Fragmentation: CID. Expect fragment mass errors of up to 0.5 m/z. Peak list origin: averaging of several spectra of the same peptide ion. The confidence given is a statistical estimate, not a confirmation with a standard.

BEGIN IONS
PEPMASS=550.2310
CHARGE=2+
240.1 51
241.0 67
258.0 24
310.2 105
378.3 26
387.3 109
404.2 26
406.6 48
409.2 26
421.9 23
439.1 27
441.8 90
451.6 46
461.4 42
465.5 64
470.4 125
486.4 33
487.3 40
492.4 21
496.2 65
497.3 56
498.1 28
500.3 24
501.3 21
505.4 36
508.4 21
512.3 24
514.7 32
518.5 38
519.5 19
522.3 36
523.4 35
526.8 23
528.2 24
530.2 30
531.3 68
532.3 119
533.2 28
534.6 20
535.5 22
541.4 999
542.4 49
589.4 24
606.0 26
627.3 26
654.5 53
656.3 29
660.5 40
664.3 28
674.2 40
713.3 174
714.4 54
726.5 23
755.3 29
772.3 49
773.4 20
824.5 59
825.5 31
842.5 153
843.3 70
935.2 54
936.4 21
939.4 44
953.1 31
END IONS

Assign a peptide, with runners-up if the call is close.
1) C[+57.0215]PEC[+57.0215]GSVYK, 99%

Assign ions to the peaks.
541.4: p-H2O^2+
713.3: y6
842.5: y7
470.4: y8^2+
387.3: b3
310.2: y2
496.2: y4
714.4: y6 13C
240.1: b2-H2O
772.3: b7-H2O
939.4: y8
409.2: y3
258.0: b2
773.4: b7-H2O 13C

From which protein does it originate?
Cytochrome c oxidase subunit 4, mitochondrial (cox4, P79010), residues 143 to 151.